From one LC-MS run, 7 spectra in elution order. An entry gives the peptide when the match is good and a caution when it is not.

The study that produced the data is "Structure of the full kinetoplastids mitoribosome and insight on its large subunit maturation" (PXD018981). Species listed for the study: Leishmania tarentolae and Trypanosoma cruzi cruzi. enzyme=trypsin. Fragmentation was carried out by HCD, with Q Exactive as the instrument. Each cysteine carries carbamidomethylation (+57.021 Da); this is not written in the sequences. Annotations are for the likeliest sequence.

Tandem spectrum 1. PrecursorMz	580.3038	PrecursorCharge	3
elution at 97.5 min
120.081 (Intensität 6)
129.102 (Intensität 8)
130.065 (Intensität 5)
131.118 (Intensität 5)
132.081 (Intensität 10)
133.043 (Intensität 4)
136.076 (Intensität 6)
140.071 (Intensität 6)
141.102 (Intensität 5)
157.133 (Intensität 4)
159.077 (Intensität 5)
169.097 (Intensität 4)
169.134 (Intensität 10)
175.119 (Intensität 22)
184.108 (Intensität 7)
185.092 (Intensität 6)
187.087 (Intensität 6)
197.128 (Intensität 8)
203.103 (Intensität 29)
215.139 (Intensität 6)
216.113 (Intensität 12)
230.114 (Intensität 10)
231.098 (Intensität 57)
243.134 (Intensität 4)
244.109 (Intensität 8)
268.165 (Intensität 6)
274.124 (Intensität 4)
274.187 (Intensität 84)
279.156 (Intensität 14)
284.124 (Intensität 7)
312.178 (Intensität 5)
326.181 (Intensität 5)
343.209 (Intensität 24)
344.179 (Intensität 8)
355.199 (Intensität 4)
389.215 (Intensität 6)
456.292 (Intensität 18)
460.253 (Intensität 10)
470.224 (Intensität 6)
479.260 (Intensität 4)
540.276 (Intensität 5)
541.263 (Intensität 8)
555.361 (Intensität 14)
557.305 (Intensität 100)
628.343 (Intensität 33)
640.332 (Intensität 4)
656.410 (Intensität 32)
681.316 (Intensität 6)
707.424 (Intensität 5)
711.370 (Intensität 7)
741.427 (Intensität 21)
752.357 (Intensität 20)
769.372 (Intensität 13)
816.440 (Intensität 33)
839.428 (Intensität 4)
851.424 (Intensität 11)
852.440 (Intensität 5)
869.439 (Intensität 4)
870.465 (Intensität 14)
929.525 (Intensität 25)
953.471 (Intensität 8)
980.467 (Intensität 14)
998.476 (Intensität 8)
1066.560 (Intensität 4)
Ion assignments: 141.102 is internal AP-CO, 159.077 is internal GT, 169.097 is internal AP, 169.134 is internal PV-CO, 175.119 is y1, 197.128 is internal PV, 215.139 is internal EL-CO, 230.114 is b3, 243.134 is internal EL, 268.165 is internal PVA, 274.187 is y2, 279.156 is y5^2+, 284.124 is internal PAD, 355.199 is internal GTPV, 389.215 is y3, 460.253 is y4, 470.224 is internal PVASD, 479.260 is b6-H2O, 540.276 is y5-NH3, 541.263 is internal PVASDA, 557.305 is y5, 628.343 is y6, 681.316 is b8-H2O, 741.427 is y7, 752.357 is b9-H2O, 851.424 is b10-H2O, 869.439 is b10, 870.465 is y8, 980.467 is b11-H2O, 998.476 is b11
Likeliest peptide: AGTPVASDAVELAPADVR
Match confidence: 99%
Close rivals: none
Another precursor seems to contribute: GWGTDSALNQGGWVHR, charge 3, m/z 580.95; its peaks: 244.109 is b2, 312.178 is y2, 711.370 is y6, 839.428 is y7, 953.471 is y8, 1066.560 is y9

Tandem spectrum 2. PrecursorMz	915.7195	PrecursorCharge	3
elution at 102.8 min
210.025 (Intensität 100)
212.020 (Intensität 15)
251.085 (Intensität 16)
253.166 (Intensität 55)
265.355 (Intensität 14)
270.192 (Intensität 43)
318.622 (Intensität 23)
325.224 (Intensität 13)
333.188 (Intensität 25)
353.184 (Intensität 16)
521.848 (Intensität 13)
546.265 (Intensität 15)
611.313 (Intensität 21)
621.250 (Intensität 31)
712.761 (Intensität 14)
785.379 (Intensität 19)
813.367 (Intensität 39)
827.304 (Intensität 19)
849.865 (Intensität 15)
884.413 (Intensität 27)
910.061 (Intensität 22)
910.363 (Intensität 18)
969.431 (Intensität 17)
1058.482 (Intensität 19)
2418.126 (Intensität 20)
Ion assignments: 253.166 is b2-NH3, 270.192 is b2, 333.188 is y3, 353.184 is y6^2+, 611.313 is b5, 785.379 is a7, 813.367 is b7, 884.413 is b8
Likeliest peptide: IRPEDSDAWTESM(+15.99)EDM(+15.99)DRSESAR
Match confidence: 90%
Close rivals: none

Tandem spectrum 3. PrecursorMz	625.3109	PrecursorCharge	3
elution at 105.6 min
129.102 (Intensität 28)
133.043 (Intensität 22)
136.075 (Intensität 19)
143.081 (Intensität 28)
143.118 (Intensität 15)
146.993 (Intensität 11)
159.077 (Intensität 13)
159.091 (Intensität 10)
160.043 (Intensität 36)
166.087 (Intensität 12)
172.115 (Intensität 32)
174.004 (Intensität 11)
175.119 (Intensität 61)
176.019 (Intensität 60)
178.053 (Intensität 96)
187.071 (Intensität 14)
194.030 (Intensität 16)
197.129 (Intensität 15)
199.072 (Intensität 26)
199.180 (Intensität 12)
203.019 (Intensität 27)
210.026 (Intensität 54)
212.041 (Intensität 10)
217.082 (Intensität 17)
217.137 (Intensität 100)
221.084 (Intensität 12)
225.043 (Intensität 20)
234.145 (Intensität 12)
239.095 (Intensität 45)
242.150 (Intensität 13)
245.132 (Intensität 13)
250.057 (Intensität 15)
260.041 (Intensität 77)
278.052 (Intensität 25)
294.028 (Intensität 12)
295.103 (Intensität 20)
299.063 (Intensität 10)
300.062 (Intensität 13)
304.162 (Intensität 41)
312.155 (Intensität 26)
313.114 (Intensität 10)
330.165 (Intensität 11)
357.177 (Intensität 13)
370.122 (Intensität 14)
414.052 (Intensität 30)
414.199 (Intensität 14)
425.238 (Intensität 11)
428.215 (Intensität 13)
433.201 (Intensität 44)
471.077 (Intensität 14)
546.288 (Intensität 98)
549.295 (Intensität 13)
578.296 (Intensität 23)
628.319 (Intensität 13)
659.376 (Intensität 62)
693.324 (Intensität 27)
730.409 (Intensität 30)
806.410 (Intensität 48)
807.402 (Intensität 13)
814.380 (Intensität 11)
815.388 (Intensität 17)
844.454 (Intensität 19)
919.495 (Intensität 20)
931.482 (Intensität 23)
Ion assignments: 143.081 is b2, 175.119 is y1, 242.150 is b3, 304.162 is y2, 357.177 is b4, 414.199 is b5, 433.201 is y3, 546.288 is y4, 659.376 is y5, 730.409 is y6, 844.454 is y7, 931.482 is y8
Likeliest peptide: AAVDGITGEESNALLEER
Match confidence: 99%
Close rivals: none

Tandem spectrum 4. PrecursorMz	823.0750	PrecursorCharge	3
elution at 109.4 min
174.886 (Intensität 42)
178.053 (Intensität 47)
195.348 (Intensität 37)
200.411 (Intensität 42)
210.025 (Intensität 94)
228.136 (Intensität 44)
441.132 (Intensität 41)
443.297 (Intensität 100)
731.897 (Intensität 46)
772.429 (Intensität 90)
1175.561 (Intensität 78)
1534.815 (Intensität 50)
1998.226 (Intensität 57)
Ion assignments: 443.297 is y4, 772.429 is y7, 1175.561 is y10
Likeliest peptide: MNSGKSSLFNLLCQDPTMPAKK
Match confidence: 60%
Close rivals: none

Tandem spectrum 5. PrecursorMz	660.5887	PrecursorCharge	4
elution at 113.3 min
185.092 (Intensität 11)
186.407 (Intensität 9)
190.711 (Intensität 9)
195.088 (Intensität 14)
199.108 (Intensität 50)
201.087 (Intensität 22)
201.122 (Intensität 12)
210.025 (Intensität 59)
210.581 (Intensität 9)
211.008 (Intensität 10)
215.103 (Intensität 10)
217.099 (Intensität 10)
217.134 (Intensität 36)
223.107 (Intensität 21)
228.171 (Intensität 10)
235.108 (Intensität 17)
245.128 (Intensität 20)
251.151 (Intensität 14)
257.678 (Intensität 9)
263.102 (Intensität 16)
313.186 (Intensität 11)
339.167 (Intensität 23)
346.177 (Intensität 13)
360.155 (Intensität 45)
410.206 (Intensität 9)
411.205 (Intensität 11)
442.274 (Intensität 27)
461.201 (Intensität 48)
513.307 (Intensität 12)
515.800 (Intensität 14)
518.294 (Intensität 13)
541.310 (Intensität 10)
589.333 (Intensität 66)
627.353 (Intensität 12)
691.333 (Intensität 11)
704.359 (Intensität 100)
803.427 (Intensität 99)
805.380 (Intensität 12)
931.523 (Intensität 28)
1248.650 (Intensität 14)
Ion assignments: 185.092 is internal PS, 199.108 is b2, 201.087 is internal AE, 215.103 is internal VD, 217.134 is internal PF-CO, 228.171 is internal VK, 235.108 is internal FD-CO, 245.128 is internal PF, 251.151 is internal LH, 263.102 is internal FD, 313.186 is internal PSK, 346.177 is b3, 360.155 is internal PFD, 461.201 is b4, 515.800 is y9^2+, 518.294 is y4, 589.333 is y5, 704.359 is y6, 803.427 is y7, 805.380 is b14^2+, 931.523 is y8
Likeliest peptide: TPFDPSKLHLNDDEVKVDAETLR
Match confidence: 90%
Close rivals: none

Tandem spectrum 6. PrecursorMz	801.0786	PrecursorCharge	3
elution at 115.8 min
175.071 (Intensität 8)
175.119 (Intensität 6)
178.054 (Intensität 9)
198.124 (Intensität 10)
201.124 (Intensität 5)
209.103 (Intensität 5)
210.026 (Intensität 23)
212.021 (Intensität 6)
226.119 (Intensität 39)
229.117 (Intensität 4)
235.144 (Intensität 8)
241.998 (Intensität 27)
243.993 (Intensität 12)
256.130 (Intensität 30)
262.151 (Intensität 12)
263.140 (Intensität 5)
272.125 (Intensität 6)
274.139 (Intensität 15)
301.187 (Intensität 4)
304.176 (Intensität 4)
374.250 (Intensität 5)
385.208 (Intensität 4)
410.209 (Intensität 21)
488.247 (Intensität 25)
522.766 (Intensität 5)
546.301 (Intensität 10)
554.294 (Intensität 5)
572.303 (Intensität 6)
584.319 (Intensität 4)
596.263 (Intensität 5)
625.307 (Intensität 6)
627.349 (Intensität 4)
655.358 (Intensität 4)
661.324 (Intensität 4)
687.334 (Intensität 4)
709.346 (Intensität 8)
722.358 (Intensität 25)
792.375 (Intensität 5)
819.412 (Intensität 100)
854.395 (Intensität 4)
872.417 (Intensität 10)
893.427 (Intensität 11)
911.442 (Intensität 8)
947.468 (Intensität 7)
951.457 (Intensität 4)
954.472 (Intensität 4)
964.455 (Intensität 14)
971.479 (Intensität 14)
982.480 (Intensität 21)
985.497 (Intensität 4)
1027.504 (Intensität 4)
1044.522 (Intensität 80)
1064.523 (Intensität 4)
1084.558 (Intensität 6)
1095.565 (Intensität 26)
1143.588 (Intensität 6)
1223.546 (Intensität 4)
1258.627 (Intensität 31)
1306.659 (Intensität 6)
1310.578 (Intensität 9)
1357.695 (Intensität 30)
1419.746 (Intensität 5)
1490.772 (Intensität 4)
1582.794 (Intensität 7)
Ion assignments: 175.071 is b2, 175.119 is y1, 198.124 is internal PQ-CO, 209.103 is internal AH, 226.119 is internal PQ, 235.144 is internal YV-CO, 256.130 is b3-H2O, 262.151 is y2, 263.140 is internal YV, 274.139 is b3, 410.209 is y7^2+, 488.247 is y4, 522.766 is y9^2+, 554.294 is b6-H2O, 572.303 is b6, 625.307 is y5, 722.358 is y6, 819.412 is y7, 893.427 is b9-H2O, 911.442 is b9, 947.468 is y8, 982.480 is b10, 1027.504 is y9-NH3, 1044.522 is y9, 1095.565 is b11, 1143.588 is y10, 1258.627 is b12, 1306.659 is y11, 1357.695 is b13, 1419.746 is y12, 1490.772 is y13, 1582.794 is b15
Likeliest peptide: SSVINAMAHALYVPQPPHPESR
Match confidence: 99%
Close rivals: none

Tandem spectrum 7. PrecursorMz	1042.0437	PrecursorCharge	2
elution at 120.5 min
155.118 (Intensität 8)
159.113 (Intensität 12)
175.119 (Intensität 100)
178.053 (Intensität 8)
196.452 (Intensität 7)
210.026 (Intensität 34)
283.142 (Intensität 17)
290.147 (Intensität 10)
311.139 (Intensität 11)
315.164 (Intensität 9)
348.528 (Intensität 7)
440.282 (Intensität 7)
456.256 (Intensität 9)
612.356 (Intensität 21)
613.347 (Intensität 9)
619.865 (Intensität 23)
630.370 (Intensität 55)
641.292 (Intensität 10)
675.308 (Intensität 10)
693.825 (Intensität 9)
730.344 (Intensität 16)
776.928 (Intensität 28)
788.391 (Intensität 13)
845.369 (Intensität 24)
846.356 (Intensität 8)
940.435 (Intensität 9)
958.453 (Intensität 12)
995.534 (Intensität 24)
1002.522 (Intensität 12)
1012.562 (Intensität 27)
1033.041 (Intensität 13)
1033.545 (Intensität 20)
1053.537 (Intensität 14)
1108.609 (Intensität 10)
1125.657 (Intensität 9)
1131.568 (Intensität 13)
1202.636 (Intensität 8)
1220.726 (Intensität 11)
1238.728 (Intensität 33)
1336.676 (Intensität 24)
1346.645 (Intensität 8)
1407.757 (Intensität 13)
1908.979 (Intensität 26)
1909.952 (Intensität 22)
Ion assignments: 159.113 is a2, 175.119 is y1, 290.147 is y2, 315.164 is b3, 456.256 is internal DALR, 612.356 is y5-H2O, 613.347 is y5-NH3, 619.865 is y11^2+, 630.370 is y5, 641.292 is b7-H2O, 730.344 is b8, 776.928 is y15^2+, 845.369 is b9, 940.435 is b10-H2O, 958.453 is b10, 995.534 is y9-NH3, 1012.562 is y9, 1033.041 is p-H2O^2+, 1033.545 is p-NH3^2+, 1053.537 is b11-H2O, 1108.609 is y10-NH3, 1125.657 is y10, 1220.726 is y11-H2O, 1238.728 is y11, 1407.757 is y13-NH3, 1908.979 is b19
Likeliest peptide: SVQSEGAADILPAVDALRDR
Match confidence: 90%
Close rivals: none